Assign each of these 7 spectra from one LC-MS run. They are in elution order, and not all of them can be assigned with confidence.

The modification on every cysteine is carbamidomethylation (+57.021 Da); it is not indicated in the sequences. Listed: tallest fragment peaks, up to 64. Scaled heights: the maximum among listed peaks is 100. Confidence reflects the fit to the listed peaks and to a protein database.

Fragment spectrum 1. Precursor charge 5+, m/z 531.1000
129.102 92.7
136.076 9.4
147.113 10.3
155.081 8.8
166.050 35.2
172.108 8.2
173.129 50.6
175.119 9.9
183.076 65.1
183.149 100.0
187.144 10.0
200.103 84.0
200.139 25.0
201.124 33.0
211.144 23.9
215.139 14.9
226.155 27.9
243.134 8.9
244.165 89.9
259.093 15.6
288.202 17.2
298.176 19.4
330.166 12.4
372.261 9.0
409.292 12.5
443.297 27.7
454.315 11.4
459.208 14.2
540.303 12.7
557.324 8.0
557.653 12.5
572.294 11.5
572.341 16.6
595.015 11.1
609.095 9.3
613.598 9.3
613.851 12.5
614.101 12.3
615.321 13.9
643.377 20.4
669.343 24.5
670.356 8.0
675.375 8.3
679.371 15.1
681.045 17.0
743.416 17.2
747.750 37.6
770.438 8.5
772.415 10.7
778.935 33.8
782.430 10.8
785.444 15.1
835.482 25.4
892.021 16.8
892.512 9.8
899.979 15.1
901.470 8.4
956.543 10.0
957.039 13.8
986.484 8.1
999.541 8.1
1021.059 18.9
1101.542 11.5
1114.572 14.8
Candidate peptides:
- AQPLSLEELLAKKKAEEEAEAKPK with an M+1 precursor: high, 90%
Mods: none
Ion assignments: {"internal-PL-CO": 183.149, "y1-H2O": 129.102, "y2": 244.165, "b2": 200.103, "b2-NH3": 183.076, "internal-LS-CO": 173.129, "y20^3+": 747.750, "y14^2+": 778.935, "internal-LS": 201.124, "y2-H2O": 226.155, "y4": 443.297, "y15^2+": 835.482, "internal-AK": 200.139, "internal-PLSLEE": 669.343, "internal-PL": 211.144, "y6": 643.377, "internal-PLS": 298.176, "y18^2+": 1021.059, "y13^2+": 743.416, "y18^3+": 681.045, "y16^2+": 892.021, "y5": 572.341, "internal-EE": 259.093, "y12^2+": 679.371, "y21^3+": 785.444, "internal-LE-CO": 215.139, "internal-SLEE": 459.208, "y11^2+": 615.321, "y17^2+ isotope": 957.039, "internal-PLSLE": 540.303, "y15^3+ isotope": 557.653, "internal-SLE": 330.166, "y10": 1101.542, "y16^3+": 595.015, "y7": 772.415, "y1": 147.113, "y17^2+": 956.543, "y3": 372.261, "internal-LE": 243.134, "y8": 901.470, "a2": 172.108, "y15^3+": 557.324}

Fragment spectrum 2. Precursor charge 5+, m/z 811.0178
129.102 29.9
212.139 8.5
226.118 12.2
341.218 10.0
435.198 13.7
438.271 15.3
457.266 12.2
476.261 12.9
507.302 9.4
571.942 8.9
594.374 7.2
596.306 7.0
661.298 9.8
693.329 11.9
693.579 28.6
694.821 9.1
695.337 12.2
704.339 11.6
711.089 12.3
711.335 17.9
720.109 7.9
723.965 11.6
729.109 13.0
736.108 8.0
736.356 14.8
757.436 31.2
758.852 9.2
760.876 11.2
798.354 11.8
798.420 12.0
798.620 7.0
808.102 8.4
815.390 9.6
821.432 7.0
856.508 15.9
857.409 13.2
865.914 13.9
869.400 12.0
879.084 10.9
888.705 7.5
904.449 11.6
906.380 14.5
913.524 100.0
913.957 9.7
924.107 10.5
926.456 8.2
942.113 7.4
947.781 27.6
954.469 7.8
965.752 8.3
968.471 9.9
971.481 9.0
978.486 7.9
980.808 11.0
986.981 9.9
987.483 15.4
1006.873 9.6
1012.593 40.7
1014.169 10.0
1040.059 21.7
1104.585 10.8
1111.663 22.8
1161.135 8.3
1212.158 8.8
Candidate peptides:
- KM[Oxidation]QQENMKPQEQLTLEPYERDHAVVVGVYRPPPK: high, 85%
- KMQQENM[Oxidation]KPQEQLTLEPYERDHAVVVGVYRPPPK: very low, 15%
Mods: oxidation on M2
Ion assignments (first sequence): {"y8": 913.524, "y9": 1012.593, "y6": 757.436, "y1-H2O": 129.102, "b23^3+": 947.781, "y10": 1111.663, "y18^2+": 1040.059, "y7": 856.508, "b16^2+ isotope": 987.483, "y4": 438.271, "b7": 906.380, "b14^2+": 865.914, "b14-NH3^2+": 857.409, "internal-GVYR": 476.261, "y8^2+": 457.266, "internal-PQ": 226.118, "internal-PYERDH": 798.354, "b24^3+": 980.808, "y19^2+": 1104.585, "b22^3+": 924.107, "y3": 341.218, "b16^2+": 986.981, "b5": 661.298, "b13^2+": 815.390, "b12^2+": 758.852, "b11^2+": 694.821, "b2-CH4SO": 212.139, "y21^3+": 808.102, "y20^2+": 1161.135, "y5": 594.374, "internal-PQEQL": 596.306}

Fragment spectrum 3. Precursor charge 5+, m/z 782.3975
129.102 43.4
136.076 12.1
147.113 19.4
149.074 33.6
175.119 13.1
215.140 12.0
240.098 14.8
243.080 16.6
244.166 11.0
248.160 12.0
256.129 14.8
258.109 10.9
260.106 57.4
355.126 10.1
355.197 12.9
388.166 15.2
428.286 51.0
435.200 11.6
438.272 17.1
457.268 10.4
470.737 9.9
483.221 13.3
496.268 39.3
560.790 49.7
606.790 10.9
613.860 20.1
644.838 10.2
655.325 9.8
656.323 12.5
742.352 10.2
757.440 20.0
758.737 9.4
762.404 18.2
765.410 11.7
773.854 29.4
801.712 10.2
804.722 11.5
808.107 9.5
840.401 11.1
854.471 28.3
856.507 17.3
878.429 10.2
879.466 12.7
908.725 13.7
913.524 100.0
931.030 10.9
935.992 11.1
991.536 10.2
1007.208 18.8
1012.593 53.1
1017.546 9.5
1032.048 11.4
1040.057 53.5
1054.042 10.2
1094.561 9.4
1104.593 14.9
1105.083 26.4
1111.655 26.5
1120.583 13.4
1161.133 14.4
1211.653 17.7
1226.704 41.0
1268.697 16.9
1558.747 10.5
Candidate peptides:
- MQQENMKPQEQLTLEPYERDHAVVVGVYRPPPK with an M+1 precursor: moderate, 70%
- MQQEN[Deamidated]MKPQEQLTLEPYERDHAVVVGVYRPPPK: very low, 10%
- MQQENMKPQ[Deamidated]EQLTLEPYERDHAVVVGVYRPPPK: very low, 5%
- MQQENMKPQEQ[Deamidated]LTLEPYERDHAVVVGVYRPPPK: very low, 5%
Ion assignments (first sequence): {"y8": 913.524, "b2": 260.106, "y18^2+": 1040.057, "y9": 1012.593, "y1-H2O": 129.102, "y10": 1111.655, "y6": 757.440, "y1": 147.113, "y21^2+": 1211.653, "y7": 856.507, "y4": 438.272, "b2-NH3": 243.080, "b3": 388.166, "y19^2+": 1104.593, "y20^2+": 1161.133, "internal-PQEQ": 483.221, "imm Y": 136.076, "y2": 244.166, "y8^2+": 457.268, "y17^2+": 991.536, "y21^3+": 808.107}

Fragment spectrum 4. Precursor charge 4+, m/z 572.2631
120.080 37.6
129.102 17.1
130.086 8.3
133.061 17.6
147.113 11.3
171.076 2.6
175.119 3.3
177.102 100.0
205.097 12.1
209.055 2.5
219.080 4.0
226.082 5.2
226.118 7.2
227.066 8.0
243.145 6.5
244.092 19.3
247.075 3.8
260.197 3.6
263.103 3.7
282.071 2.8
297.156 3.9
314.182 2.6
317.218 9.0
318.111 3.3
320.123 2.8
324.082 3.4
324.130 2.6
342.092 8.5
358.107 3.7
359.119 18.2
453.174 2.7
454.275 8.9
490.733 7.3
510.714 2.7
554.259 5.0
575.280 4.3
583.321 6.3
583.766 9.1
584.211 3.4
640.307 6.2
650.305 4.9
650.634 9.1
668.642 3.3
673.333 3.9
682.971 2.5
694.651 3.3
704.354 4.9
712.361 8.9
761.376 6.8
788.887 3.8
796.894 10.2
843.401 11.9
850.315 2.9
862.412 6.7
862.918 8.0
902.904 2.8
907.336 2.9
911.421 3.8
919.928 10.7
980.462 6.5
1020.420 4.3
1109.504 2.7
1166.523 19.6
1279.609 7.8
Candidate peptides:
- GFDQDMANKIGEHMEEHGIK: very high, 99%
Mods: none
Ion assignments: {"a2": 177.102, "imm F": 120.080, "y10": 1166.523, "internal-DQ": 244.092, "internal-DQD": 359.119, "y1-H2O": 129.102, "b2": 205.097, "y7": 843.401, "y1": 147.113, "y16^2+": 919.928, "y14^2+": 796.894, "y10^2+": 583.766, "y3": 317.218, "y4": 454.275, "y6": 712.361, "y1-NH3": 130.086, "y15^2+ isotope": 862.918, "y11": 1279.609, "y8^2+": 490.733, "y13^2+": 761.376, "y15^2+": 862.412, "internal-NK": 243.145, "y8": 980.462, "y5": 583.321, "y11^2+": 640.307, "y12^2+": 704.354, "y15^3+": 575.280, "internal-DM-CO": 219.080, "y16-NH3^2+": 911.421, "internal-DM": 247.075, "internal-FD": 263.103, "y2": 260.197, "internal-DMA": 318.111, "y18^3+": 694.651, "b3": 320.123, "y9": 1109.504, "internal-EEHG": 453.174, "internal-ANK": 314.182, "internal-GEH": 324.130}

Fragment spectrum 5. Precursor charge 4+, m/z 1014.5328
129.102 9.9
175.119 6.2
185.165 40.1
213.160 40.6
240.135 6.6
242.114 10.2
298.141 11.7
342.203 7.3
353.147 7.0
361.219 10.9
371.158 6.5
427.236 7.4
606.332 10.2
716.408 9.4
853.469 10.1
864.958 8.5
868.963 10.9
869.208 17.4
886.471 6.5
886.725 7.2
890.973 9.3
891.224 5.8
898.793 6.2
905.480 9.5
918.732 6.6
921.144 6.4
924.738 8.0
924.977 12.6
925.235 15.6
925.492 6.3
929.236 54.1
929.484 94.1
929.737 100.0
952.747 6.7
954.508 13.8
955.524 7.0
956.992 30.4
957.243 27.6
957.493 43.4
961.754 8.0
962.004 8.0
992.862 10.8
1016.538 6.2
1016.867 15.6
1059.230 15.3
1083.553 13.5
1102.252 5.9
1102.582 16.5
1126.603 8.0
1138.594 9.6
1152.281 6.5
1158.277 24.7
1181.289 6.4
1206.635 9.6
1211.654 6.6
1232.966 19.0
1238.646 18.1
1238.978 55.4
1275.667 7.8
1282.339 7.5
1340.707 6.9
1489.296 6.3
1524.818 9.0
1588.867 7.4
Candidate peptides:
- LVEPGSPAEKAGLLAGDRLVEVNGENVEKETHQQVVSR: high, 90%
Mods: none
Ion assignments: {"y35^4+ 2nd isotope": 929.737, "y35^4+ isotope": 929.484, "y35^3+ isotope": 1238.978, "y35^4+": 929.236, "b2": 213.160, "a2": 185.165, "y32^3+": 1158.277, "y35^3+": 1238.646, "y30^3+ isotope": 1102.582, "y28^3+ isotope": 1016.867, "y29^3+": 1059.230, "y8": 954.508, "y9": 1083.553, "internal-PAE": 298.141, "y3": 361.219, "y27^3+": 992.862, "internal-PGS": 242.114, "y10^2+": 606.332, "y7": 853.469, "y20-H2O^2+": 1138.594, "y6": 716.408, "y7^2+": 427.236, "b3": 342.203, "y11": 1340.707, "y10": 1211.654, "internal-EPGS": 371.158, "y1": 175.119, "y28^3+": 1016.538, "y30^3+": 1102.252}

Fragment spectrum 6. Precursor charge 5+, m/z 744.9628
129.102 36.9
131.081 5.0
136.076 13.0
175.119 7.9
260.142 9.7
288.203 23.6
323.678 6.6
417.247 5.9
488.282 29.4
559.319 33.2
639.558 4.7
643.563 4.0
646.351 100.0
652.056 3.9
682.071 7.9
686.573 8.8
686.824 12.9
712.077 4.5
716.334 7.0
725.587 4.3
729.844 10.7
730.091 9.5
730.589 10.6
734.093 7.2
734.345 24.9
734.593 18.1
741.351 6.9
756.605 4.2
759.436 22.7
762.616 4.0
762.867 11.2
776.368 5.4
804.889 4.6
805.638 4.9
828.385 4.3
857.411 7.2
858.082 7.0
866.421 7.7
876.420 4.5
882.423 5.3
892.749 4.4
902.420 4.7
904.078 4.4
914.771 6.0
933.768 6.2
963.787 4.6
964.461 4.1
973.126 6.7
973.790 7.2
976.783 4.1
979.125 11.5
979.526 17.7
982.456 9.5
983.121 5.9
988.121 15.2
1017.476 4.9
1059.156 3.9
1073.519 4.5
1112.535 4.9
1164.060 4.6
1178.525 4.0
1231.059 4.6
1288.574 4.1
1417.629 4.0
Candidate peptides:
- KMKDTDSEEEIREAFRVFDKDGN[Deamidated]GYISAAELR: high, 90%
Mods: deamidation on N23
Ion assignments: {"y6": 646.351, "y5": 559.319, "y4": 488.282, "y2": 288.203, "y7": 759.436, "y9": 979.526, "b25^3+": 988.121, "imm Y": 136.076, "b2": 260.142, "y1": 175.119, "b21^3+": 857.411, "precursor-H2O^5+": 741.351, "y6^2+": 323.678, "b24^3+": 933.768, "b23^3+": 914.771, "y3": 417.247, "b19^3+": 776.368, "b19^2+": 1164.060, "y28^3+": 1073.519, "b22^3+": 876.420, "b11-H2O": 1288.574}

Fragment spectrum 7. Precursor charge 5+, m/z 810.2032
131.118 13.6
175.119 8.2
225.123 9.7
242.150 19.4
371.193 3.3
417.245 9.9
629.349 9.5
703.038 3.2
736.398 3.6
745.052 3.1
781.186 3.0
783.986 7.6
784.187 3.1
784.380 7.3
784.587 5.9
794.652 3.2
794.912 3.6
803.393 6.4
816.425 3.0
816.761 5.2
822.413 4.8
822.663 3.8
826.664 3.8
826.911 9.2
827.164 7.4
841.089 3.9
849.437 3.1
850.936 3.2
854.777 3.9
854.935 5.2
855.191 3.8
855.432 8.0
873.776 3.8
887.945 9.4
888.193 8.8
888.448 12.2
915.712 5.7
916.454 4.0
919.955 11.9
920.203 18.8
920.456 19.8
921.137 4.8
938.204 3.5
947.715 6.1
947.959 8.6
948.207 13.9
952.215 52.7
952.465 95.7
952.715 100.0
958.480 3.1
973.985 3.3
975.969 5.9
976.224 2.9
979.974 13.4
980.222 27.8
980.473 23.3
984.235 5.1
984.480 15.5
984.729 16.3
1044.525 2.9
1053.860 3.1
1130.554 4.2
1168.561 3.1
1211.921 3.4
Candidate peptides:
- LQEEMLQREEAENTLQSFRQDVDNASLARLDLER: high, 90%
Mods: none
Ion assignments: {"b2": 242.150, "y3": 417.245, "b2-NH3": 225.123, "y11^2+": 629.349, "y1": 175.119, "y21^3+ isotope": 816.761, "y24^3+": 921.137, "y13^2+": 736.398, "b3": 371.193, "y19^3+": 745.052, "y21^3+": 816.425, "y18-NH3^2+": 1044.525}

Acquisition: The specimen is from Homo sapiens. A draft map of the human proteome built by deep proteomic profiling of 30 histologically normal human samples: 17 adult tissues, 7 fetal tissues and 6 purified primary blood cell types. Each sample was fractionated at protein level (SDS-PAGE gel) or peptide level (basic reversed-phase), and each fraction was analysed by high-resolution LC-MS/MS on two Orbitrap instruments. The sample: clinical group: histologically normal; time: fetal; material: ovary; extract: basic reversed-phase peptide fractionation; method: basic reversed-phase fractionation, LTQ Orbitrap Elite; fraction: 10. Digested with trypsin. Fragmentation | HCD.